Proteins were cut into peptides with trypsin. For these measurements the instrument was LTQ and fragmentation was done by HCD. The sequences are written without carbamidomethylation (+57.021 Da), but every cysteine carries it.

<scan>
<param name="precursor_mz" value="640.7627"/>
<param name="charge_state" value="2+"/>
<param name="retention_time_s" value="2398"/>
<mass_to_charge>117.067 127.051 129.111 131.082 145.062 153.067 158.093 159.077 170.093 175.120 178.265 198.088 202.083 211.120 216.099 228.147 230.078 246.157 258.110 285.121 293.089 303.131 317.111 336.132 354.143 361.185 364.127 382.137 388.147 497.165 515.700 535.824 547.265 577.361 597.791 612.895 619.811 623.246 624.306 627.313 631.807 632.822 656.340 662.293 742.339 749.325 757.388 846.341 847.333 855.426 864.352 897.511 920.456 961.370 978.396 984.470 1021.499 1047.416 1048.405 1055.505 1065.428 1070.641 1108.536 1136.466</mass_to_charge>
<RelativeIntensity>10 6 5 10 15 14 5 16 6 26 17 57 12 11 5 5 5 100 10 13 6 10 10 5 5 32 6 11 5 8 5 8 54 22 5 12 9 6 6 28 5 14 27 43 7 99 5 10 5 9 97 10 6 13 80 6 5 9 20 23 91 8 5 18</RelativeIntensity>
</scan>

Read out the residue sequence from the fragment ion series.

The neutral mass is 1279.511 Da for the 2+ precursor at m/z 640.7627.

y ladder, starting at 19.018 for water plus a proton, read from the C-terminus:
y1 175.120: +156.102 = R
y2 246.157: +71.037 = A
y3 361.185: +115.028 = D
y4 547.265: +186.080 = W
y5 662.293: +115.028 = D
y6 749.325: +87.032 = S
y7 864.352: +115.027 = D
y8 978.396: +114.044 = N
y9 1065.428: +87.032 = S
y10 1136.466: +71.038 = A
Taking the last y ion from MH+ leaves 144.05 = a gap consistent with G + S

b ladder, starting at 1.007 for a proton, read from the N-terminus:
b2 145.062: +144.055 = a gap consistent with G + S
b3 216.099: +71.037 = A
b4 303.131: +87.032 = S

Putting the steps together: [144.055]ASNDSDWDAR. This is not a full sequence.

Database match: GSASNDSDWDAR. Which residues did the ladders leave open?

144.055 = GS (calculated 144.053)
Calculated mass 1279.507 Da; observed 1279.511 Da.

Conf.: 99%
Peak assignments: 117.067 [a2]; 127.051 [b2-H2O]; 131.082 [internal-SA-CO]; 145.062 [b2]; 158.093 [y1-NH3]; 159.077 [internal-SA]; 175.120 [y1]; 198.088 [b3-H2O]; 202.083 [internal-SN]; 216.099 [b3]; 228.147 [y2-H2O]; 230.078 [internal-ND]; 246.157 [y2]; 285.121 [b4-H2O]; 303.131 [b4]; 317.111 [internal-SND]; 361.185 [y3]; 388.147 [internal-ASND]; 547.265 [y4]; 662.293 [y5]; 749.325 [y6]; 846.341 [y7-H2O]; 847.333 [y7-NH3]; 864.352 [y7]; 961.370 [y8-NH3]; 978.396 [y8]; 1047.416 [y9-H2O]; 1048.405 [y9-NH3]; 1065.428 [y9]; 1136.466 [y10]